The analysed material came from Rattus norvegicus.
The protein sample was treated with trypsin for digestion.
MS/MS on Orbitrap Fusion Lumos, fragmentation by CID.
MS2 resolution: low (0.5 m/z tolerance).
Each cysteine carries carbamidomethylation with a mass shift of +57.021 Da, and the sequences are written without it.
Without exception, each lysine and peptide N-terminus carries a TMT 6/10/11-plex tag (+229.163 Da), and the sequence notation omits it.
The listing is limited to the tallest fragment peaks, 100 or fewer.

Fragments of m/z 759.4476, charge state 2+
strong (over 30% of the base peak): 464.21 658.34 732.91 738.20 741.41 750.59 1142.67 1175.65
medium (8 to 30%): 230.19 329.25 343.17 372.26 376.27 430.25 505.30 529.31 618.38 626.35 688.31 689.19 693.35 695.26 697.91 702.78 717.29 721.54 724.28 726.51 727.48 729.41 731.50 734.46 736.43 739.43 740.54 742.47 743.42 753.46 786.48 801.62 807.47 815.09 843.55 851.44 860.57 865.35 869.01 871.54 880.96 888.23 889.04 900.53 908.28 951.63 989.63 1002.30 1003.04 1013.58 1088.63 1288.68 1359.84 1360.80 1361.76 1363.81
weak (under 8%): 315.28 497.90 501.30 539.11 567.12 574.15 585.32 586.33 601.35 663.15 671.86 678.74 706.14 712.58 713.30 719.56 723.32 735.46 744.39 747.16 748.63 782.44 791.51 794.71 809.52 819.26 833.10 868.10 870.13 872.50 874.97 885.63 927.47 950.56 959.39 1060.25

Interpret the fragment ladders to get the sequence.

The precursor has m/z 759.4476 and charge 2+, which gives a neutral mass of 1516.881 Da.

y series read C-terminus first; origin at water plus a proton (19.018):
y1 376.27: +357.25 = K(+229.16)
y2 505.30: +129.03 = E
y3 618.38: +113.08 = L/I
y5 860.57: +242.19 = a gap that fits E + L/I, or N + Q (order open)
y6 989.63: +129.06 = E
y7 1088.63: +99.00 = V
y8 1175.65: +87.02 = S
Subtract the last y ion from the whole peptide (MH+): 342.24 = L/I with the terminal +229.16

b series read N-terminus first; origin at a proton (1.007):
b1 343.17: +342.16 = L/I with the terminal +229.16
b2 430.25: +87.08 = S
b3 529.31: +99.06 = V
b4 658.34: +129.03 = E
b5 786.48: +128.14 = Q
b6 900.53: +114.05 = N
b7 1013.58: +113.05 = L/I
b8 1142.67: +129.09 = E
What is left from the last b ion to MH+ less water: 357.21 = K(+229.16)

The spectrum matches LSVEQNLEK, whose calculated mass is 1516.887 Da. The mass differences alone cannot distinguish L from I.

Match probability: 0.99
Peak assignments: precursor-H2O^2 = 750.59 | y8 = 1175.65 | b4 = 658.34 | b8 = 1142.67 | y1 = 376.27 | y5 = 860.57 | y6 = 989.63 | b1 = 343.17 | y3 = 618.38 | b3 = 529.31 | b7 = 1013.58 | y5-NH3 = 843.55 | b6 = 900.53 | y7 = 1088.63 | b2 = 430.25 | y2 = 505.30 | b5 = 786.48 | a3 = 501.30 | y3-NH3 = 601.35 | a1 = 315.28